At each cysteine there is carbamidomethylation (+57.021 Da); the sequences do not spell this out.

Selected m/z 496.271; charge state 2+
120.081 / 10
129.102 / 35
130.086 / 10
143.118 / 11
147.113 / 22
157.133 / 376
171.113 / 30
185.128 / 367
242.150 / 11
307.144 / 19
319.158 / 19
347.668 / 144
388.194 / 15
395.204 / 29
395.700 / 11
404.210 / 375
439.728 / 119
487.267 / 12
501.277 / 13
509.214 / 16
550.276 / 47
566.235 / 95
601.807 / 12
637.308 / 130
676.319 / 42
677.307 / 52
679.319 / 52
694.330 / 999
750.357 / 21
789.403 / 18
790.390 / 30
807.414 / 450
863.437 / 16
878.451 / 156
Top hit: LAIGSSRCK
Chance of being right: 0.99
Close rivals: none
Mods: only the fixed ones
Calculated mass: 990.5280 Da
Explained intensity: 94%
Bonds covered: 7 of 8
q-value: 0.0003
Observed mass: 990.527 Da
Order not fixed by the main ion series: S6-R7
Interpreted peaks: 129.102 [y1-H2O], 130.086 [y1-NH3], 143.118 [int IG-CO], 147.113 [y1], 157.133 [a2], 171.113 [int IG], 185.128 [b2], 242.150 [int AIG], 307.144 [y2], 319.158 [y5++], 347.668 [y6++], 388.194 [int GSSR], 395.204 [y7-H2O++], 395.700 [y7-NH3++], 404.210 [y7++], 439.728 [y8++], 487.267 [prec-H2O++], 550.276 [y4], 637.308 [y5], 676.319 [y6-H2O], 677.307 [y6-NH3], 694.330 [y6], 789.403 [y7-H2O], 790.390 [y7-NH3], 807.414 [y7], 878.451 [y8]

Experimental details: The digestion used trypsin. Precursors were fragmented using HCD; instrument: Orbitrap Exploris 480.